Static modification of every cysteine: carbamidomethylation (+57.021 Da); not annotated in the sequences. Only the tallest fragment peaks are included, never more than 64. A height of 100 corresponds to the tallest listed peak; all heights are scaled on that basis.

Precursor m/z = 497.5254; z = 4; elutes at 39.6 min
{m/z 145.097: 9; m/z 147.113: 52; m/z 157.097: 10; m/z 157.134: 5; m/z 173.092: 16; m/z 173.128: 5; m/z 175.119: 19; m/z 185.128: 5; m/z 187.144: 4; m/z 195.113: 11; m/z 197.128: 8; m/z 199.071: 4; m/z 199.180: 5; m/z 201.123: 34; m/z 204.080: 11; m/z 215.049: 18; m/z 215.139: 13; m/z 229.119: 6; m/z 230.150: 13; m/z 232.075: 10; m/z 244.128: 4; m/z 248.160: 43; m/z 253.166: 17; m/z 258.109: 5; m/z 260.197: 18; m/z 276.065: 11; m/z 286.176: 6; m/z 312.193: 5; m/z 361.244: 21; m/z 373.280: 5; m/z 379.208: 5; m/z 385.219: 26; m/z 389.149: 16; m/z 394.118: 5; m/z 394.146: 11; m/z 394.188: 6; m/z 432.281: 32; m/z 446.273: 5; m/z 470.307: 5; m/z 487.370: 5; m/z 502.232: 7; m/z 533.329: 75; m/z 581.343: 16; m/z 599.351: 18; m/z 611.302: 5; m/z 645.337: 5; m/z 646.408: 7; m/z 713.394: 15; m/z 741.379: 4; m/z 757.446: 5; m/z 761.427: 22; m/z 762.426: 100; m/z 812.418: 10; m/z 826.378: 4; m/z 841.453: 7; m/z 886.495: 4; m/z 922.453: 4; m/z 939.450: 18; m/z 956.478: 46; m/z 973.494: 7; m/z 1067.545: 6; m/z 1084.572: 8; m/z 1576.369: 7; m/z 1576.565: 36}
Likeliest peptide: LRDLTNQDKQEITALTK (prob. 99%)
Modified residues: none
Elemental formula: C84H147N25O30
Calculated monoisotopic mass: 1986.0746 Da
Precursor error: -1.0 ppm
Share of listed intensity explained: 58%
Bond coverage: 12 of 16
Source protein: Dynactin subunit 1 (A0A3Q0KPL2)
Protein positions: 486-502
Taxon: Schistosoma mansoni
Neutral mass: 1986.072 Da
Order not shown by the fragments: L1-D3, L4-T5, Q10-E11
Peak identities:
internal-TA-CO 145.097
y1 147.113
internal-AL-CO 157.134
internal-TA 173.092
internal-AL 185.128
internal-LT-CO 187.144
internal-LT-H2O 197.128
internal-DL-CO 201.123
internal-LT 215.139
internal-DL 229.119
y2-H2O 230.150
internal-DK 244.128
y2 248.160
b2-NH3 253.166
internal-QE 258.109
internal-ITA 286.176
y3 361.244
b3 385.219
y4 432.281
y5 533.329
b5-H2O 581.343
b5 599.351
y6 646.408
b6 713.394
y7-H2O 757.446
b7 841.453
y8-NH3 886.495
b8-NH3 939.450
b8 956.478
b9-NH3 1067.545
b9 1084.572

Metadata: Sampled organism(s): Schistosoma mansoni. Sample conditions: material: esophageal fragment; time: adult, 45 days after mouse infection. Proteins were proteolysed with trypsin.